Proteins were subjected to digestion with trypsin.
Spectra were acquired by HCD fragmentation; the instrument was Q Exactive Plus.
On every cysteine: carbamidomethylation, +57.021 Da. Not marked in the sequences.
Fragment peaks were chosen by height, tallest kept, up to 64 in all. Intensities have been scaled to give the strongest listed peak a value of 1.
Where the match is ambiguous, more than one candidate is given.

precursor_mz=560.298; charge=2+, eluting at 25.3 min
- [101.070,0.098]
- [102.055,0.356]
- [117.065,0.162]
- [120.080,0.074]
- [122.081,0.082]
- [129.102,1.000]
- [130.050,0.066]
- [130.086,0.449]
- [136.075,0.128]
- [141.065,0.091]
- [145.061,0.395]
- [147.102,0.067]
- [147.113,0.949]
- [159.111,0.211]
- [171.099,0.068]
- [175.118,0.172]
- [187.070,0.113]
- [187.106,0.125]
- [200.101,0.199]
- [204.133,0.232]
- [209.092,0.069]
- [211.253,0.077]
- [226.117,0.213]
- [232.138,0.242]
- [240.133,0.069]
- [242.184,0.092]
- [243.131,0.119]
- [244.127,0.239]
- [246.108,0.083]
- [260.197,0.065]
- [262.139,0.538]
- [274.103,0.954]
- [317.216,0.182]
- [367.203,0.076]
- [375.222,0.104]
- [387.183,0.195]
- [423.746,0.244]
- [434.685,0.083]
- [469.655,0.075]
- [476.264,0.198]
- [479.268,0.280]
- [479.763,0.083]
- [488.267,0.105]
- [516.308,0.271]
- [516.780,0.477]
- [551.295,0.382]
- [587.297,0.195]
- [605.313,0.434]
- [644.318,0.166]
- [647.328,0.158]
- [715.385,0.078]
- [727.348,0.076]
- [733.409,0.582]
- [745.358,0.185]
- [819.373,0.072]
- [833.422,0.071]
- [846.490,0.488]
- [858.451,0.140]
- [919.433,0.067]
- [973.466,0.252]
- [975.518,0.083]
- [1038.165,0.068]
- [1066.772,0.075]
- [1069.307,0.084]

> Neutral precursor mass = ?
In daltons, 1118.581, from (m/z − 1.00728) × 2.

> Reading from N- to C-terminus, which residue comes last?
K, lysine.

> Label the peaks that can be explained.
ion	m/z
y1	147.113
y2	262.139
y3	375.222
y4	476.264
y5	605.313
y6	733.409
y6++	367.203
y7	846.490
y7++	423.746
y8	975.518
y8++	488.267
y9++	516.780
b2	145.061
b3	274.103
b4	387.183
b6	644.318
b7	745.358
b8	858.451
b9	973.466
y1-H2O	129.102
y1-NH3	130.086
y2-H2O	244.127
y5-H2O	587.297
y6-H2O	715.385
y8-H2O++	479.268
y8-NH3++	479.763
b7-H2O	727.348
a2	117.065
a3	246.108
prec-H2O++	551.295
int. GE	187.070
int. LK	242.184
int. EL	243.131
immonium E	102.055

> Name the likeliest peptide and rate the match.
SGELKETLDK (confidence 0.99)

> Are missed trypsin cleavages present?
The chain stayed uncut after K5, which makes 1.